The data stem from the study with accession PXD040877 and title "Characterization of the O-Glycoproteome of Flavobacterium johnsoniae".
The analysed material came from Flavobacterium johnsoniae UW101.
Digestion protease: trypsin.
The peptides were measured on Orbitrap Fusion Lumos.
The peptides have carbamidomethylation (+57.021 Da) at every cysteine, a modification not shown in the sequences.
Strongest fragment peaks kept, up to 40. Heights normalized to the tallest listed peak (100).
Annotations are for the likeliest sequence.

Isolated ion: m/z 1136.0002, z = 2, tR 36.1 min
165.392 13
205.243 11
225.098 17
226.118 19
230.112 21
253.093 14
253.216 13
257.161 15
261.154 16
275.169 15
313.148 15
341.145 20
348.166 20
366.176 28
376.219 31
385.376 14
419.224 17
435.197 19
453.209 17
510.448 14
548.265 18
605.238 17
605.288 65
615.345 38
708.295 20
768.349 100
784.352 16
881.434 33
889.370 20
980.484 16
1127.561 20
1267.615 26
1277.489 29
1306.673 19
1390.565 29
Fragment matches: nothing assigned
First choice: no peptide assigned